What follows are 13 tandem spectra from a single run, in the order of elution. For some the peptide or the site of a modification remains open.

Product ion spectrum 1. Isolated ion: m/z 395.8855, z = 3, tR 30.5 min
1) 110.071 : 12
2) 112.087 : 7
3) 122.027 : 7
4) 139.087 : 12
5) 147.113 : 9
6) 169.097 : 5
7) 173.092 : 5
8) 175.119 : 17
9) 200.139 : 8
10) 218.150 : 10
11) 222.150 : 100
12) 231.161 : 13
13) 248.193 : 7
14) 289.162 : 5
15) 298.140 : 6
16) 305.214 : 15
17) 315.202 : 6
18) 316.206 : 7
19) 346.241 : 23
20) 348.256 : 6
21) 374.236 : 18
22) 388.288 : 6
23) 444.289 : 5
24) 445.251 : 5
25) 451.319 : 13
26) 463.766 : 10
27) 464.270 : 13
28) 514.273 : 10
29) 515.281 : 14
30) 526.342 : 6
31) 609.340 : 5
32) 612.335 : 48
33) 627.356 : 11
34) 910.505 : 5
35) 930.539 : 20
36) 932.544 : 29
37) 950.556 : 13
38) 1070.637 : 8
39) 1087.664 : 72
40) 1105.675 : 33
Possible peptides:
1) (+304.21)-RIS(+79.97)GVNR, probability 0.90
Modifications: a TMTpro tag on the N-terminus and phosphorylation on S3 | Elemental formula: C40[13C]7H86N15[15N]2O16P | Matched intensity: 13% | Order taken from the database: I2-S3, G4-V5
Fragment matches:
ion	m/z
y1	175.119
cleaved tag	305.214
b1 2+	231.161
y6-H3PO4	627.356
y5-H3PO4	514.273
R-NH3 immonium	112.087
y2	289.162
y4	445.251

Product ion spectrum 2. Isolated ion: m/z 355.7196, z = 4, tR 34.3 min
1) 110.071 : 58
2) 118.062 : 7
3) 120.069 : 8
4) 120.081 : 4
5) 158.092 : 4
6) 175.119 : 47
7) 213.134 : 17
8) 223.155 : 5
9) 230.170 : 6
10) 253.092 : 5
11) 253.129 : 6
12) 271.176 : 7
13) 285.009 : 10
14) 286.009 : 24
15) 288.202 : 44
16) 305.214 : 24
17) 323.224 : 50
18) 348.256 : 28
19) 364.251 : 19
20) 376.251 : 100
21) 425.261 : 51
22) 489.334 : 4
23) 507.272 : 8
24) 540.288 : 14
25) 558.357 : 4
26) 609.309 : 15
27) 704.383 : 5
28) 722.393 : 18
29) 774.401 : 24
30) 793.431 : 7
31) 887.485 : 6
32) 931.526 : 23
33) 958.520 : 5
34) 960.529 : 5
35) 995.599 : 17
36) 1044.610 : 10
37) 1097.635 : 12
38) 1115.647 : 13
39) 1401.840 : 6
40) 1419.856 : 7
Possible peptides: unassigned

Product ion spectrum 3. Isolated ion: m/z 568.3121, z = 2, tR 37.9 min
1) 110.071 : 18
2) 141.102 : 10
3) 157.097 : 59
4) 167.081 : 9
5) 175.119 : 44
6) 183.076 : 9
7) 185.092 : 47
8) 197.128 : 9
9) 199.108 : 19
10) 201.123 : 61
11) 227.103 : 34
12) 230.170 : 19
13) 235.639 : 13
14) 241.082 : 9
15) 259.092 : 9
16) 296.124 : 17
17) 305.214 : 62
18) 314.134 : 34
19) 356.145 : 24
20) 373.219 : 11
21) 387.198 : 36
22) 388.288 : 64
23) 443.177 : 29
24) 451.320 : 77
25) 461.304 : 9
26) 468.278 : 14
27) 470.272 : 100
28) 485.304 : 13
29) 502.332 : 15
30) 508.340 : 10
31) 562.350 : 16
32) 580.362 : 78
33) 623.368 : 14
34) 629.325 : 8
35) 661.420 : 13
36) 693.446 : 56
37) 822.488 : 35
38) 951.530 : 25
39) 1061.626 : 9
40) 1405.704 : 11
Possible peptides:
1) (+42.01)-EPSSIEK(+304.21), probability 0.65
Fragment matches:
ion	m/z
y2	580.362
y1	451.320
cleaved tag	305.214
y3	693.446
b4	443.177
b3	356.145
y2-H2O	562.350

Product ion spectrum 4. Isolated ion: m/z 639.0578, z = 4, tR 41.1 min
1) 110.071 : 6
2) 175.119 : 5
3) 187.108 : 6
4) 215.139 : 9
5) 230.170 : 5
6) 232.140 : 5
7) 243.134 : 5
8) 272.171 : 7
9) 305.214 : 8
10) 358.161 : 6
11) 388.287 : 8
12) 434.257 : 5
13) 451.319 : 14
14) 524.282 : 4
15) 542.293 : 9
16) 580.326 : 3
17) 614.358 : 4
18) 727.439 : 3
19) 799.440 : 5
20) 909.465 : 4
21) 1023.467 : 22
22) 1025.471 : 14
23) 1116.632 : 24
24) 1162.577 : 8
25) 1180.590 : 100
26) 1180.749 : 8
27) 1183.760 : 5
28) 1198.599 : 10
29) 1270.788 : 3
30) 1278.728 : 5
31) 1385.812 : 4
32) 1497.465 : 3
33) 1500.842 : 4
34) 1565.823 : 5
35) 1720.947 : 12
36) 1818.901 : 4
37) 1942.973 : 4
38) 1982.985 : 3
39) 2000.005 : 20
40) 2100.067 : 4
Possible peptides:
1) (+304.21)-YC(+57.02)NSSDIM(+15.99)DLFC(+57.02)IATGLPR, probability 0.60
Fragment matches:
ion	m/z
cleaved tag	305.214
y2	272.171
y1	175.119
y6	614.358
y7	727.439

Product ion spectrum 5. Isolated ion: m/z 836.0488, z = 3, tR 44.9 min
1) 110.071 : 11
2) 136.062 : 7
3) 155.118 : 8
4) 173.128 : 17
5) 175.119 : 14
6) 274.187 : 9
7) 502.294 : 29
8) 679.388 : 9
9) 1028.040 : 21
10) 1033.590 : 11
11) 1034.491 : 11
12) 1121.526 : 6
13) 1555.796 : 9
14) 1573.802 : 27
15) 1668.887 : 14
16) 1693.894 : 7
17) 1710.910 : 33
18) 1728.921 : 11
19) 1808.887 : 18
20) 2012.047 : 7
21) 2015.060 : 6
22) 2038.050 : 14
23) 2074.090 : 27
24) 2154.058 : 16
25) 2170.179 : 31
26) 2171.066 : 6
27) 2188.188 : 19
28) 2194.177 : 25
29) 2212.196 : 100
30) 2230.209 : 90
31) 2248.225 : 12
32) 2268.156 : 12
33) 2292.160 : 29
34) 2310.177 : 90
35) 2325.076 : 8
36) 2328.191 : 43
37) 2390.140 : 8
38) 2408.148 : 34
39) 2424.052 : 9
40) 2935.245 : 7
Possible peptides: not identified

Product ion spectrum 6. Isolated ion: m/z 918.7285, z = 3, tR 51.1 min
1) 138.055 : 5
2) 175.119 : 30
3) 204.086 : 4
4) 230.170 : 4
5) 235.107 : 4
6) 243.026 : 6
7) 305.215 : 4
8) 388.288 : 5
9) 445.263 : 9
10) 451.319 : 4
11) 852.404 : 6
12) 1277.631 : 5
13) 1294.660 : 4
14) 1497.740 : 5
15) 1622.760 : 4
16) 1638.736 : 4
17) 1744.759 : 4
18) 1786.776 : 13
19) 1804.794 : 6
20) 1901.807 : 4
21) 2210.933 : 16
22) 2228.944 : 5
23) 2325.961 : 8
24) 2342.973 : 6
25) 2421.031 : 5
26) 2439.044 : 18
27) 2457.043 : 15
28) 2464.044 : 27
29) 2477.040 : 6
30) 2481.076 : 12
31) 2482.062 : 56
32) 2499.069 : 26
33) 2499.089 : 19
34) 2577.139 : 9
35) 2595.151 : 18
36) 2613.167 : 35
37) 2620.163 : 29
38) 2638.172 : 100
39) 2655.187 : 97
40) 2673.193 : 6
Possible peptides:
1) (+304.21)-S(+79.97)FSEDREEGWEQSGEGDGGRR, probability 0.70
2) (+304.21)-SFS(+79.97)EDREEGWEQSGEGDGGRR, probability 0.20
Too few site-determining ions to place the modification firmly.
Fragment matches, assuming the first:
ion	m/z
b20-H3PO4	2482.062
y1	175.119
y16-H2O	1786.776
y4	445.263
b19-H3PO4	2325.961
y16	1804.794
b5-H3PO4	852.404
y17-H2O	1901.807
cleaved tag	305.215
b11-H3PO4	1638.736

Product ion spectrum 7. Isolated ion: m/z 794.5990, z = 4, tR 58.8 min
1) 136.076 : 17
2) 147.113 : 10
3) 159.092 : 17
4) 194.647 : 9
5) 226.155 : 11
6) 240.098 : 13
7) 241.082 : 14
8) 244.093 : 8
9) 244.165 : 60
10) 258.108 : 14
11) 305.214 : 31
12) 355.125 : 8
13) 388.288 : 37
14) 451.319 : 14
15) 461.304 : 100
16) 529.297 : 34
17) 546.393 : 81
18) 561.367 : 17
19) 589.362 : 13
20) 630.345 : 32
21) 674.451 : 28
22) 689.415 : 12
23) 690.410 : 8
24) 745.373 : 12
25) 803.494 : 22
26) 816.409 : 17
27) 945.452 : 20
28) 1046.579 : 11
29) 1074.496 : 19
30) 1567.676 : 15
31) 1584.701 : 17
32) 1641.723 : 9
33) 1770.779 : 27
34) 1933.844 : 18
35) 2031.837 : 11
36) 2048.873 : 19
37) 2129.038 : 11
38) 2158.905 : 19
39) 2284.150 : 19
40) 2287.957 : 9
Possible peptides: unidentified

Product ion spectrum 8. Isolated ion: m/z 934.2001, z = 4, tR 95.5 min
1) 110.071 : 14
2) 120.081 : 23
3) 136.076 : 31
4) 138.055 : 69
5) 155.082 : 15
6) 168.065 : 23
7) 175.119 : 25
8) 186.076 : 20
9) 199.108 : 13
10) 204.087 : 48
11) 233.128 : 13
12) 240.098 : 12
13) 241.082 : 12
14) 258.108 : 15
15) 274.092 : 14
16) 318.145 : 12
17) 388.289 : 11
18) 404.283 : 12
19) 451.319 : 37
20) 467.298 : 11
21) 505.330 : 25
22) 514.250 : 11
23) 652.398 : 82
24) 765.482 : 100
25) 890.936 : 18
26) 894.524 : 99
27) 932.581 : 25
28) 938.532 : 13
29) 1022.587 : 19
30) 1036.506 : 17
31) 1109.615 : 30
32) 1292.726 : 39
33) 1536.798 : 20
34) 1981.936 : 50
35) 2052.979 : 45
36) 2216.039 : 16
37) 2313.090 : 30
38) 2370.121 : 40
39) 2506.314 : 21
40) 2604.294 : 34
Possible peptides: no reliable match

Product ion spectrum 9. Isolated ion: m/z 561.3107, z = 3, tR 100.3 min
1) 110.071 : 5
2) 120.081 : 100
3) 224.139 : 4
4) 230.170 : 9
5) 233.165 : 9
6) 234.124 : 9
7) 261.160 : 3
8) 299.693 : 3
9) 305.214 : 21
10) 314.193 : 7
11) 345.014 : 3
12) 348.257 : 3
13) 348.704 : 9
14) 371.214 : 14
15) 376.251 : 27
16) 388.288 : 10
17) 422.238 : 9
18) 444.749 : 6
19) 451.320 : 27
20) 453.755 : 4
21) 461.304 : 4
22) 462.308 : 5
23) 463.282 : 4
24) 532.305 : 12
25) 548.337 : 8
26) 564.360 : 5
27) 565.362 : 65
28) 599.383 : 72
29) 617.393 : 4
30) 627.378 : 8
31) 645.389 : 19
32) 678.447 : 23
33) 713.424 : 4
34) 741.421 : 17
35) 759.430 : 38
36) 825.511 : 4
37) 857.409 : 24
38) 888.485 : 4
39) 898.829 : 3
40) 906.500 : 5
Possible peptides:
1) (+304.21)-ASS(+79.97)LNFLNK(+304.21), probability 0.98
Modifications: a TMTpro tag on the N-terminus, phosphorylation on S3 and a TMTpro tag on K9 | Elemental formula: C60[13C]14H123N14[15N]4O23P | Matched intensity: 64% | Order taken from the database: S3-N5
Fragment matches:
ion	m/z
F immonium	120.081
y2	565.362
b5-H3PO4	759.430
b1	376.251
y1	451.320
b5	857.409
y3	678.447
cleaved tag	305.214
b4-H3PO4	645.389
b3-H3PO4	532.305
int FL-CO	233.165
y2-NH3	548.337
b6-H3PO4	906.500
b2	463.282
y4	825.511
a1	348.257
int FL	261.160

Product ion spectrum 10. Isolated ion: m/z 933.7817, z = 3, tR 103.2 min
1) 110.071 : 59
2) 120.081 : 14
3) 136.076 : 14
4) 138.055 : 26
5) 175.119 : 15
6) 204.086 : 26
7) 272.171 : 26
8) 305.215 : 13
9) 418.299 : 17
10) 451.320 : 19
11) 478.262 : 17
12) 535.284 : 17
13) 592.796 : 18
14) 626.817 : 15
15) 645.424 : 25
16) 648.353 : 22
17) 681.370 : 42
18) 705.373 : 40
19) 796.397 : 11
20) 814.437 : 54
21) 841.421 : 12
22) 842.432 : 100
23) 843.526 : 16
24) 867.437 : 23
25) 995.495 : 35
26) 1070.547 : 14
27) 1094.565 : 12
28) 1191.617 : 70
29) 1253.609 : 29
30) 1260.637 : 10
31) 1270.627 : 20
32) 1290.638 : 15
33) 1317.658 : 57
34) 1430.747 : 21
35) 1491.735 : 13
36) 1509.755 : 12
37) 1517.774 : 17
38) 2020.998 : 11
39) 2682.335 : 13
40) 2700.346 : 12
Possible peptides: unidentified

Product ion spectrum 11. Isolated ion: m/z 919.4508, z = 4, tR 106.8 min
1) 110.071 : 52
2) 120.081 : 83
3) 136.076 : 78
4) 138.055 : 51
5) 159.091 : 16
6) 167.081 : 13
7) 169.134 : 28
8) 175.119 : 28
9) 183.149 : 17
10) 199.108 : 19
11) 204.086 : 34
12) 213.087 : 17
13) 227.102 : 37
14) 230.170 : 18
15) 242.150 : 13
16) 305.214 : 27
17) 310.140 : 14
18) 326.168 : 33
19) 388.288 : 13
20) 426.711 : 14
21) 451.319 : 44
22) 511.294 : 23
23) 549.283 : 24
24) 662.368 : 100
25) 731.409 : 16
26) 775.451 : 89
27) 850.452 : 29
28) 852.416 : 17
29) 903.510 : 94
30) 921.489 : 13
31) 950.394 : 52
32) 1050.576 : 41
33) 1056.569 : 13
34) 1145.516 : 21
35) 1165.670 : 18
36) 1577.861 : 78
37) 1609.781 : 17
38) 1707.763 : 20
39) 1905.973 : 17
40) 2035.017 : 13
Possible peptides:
1) (+304.21)-DELLQFYTSAAEES(+79.97)EPESVC(+57.02)STPLK(+304.21)R, probability 0.40
2) (+304.21)-DELLQFYTS(+79.97)AAEESEPESVC(+57.02)STPLK(+304.21)R, probability 0.30
3) (+304.21)-DELLQFYT(+79.97)SAAEESEPESVC(+57.02)STPLK(+304.21)R, probability 0.10
4) (+304.21)-DELLQFY(+79.97)TSAAEESEPESVC(+57.02)STPLK(+304.21)R, probability 0.10
Too few site-determining ions to place the modification firmly.
Fragment matches, assuming the first:
ion	m/z
b3	662.368
b5	903.510
b4	775.451
F immonium	120.081
Y immonium	136.076
y11	1577.861
b6	1050.576
int EP	227.102
y1	175.119
cleaved tag	305.214
b2	549.283
int TP	199.108
y7	1165.670
int LQ	242.150

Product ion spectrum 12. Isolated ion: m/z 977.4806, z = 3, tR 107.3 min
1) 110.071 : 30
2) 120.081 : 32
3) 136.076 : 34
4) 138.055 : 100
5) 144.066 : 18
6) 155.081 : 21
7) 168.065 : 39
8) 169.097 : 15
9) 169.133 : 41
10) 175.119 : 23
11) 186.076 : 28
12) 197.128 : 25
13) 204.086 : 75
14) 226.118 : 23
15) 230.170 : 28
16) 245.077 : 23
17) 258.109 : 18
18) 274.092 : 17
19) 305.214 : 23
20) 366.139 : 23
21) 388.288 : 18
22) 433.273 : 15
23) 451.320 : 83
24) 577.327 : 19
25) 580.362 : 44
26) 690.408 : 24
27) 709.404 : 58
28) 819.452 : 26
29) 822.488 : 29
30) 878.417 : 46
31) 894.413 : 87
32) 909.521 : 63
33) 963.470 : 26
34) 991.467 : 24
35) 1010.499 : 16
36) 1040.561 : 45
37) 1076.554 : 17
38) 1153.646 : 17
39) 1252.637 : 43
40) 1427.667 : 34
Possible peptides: none found

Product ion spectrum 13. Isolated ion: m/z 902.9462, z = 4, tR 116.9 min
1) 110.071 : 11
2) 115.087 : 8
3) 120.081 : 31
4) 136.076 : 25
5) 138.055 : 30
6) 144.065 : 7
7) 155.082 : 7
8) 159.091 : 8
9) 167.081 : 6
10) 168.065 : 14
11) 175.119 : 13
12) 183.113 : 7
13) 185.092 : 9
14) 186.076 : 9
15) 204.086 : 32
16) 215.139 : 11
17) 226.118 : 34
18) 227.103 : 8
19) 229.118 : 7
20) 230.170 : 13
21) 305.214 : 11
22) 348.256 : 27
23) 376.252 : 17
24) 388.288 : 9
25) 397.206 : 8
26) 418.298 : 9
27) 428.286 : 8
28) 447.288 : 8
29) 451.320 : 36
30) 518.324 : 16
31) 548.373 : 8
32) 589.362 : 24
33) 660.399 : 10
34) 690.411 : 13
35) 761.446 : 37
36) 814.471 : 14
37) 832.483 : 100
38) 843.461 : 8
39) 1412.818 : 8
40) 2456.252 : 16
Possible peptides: unknown

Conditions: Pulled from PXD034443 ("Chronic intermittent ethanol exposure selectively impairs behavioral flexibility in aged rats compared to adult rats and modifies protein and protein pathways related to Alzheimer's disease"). Source organism: Rattus norvegicus. Conditions of this sample: material: hippocampus; time: young adult (8 weeks old at start); extract: phosphopeptide enrichment; tmt mix: ethanol gavage and water gavage rats; fraction: 3. Proteins were digested with trypsin. Analysis was carried out on Q Exactive HF.